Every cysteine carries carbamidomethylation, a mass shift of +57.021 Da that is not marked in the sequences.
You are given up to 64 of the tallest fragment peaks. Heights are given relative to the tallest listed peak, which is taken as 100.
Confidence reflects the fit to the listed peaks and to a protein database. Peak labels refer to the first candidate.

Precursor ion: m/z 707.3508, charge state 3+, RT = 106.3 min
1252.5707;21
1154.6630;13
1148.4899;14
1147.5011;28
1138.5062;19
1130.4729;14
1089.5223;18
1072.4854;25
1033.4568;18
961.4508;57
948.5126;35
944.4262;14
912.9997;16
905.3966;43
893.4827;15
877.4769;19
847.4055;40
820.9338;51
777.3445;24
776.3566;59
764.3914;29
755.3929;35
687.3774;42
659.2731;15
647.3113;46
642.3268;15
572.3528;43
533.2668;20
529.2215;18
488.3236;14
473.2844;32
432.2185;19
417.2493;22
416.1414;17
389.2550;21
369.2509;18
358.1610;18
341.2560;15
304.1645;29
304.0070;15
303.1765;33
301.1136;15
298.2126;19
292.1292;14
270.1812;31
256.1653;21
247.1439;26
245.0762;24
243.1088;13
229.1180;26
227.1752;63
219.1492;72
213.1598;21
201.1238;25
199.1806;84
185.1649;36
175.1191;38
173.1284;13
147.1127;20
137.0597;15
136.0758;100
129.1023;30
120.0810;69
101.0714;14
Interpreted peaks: y1 +R = 175.1191, y4 +NAL = 473.2844, y5 +V = 572.3528, y6 +D = 687.3774, y7 +C = 847.4055, y8 +N = 961.4508, y9 +Q = 1089.5223, y10 +Y = 1252.5707, b2 +IL = 227.1752, b7 = 755.3929, y8-NH3 = 944.4262, y9-NH3 = 1072.4854, a2 = 199.1806, internal DGQ = 301.1136, internal DGQD = 416.1414, imm(Q) = 101.0714, imm(Y) = 136.0758
Possible sequences:
#1 ILLDGQDIYQNCDVNALR, probability 0.99
Molecular formula: C90H146N26O31S; Calculated monoisotopic mass: 2119.0368 Da; Explained intensity: 36%; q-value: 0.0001; Protein match: Phosphate ABC transporter ATP-binding protein (pstB, A0AAI8MLW6); Location: 67-84; Residues the ladder does not order: L3-D7, N15-L17

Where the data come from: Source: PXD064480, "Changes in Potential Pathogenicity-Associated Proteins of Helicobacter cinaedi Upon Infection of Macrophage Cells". The sample originates from Helicobacter cinaedi CCUG 18818 = ATCC BAA-847. The proteins were cleaved with trypsin. The instrument was Q Exactive HF.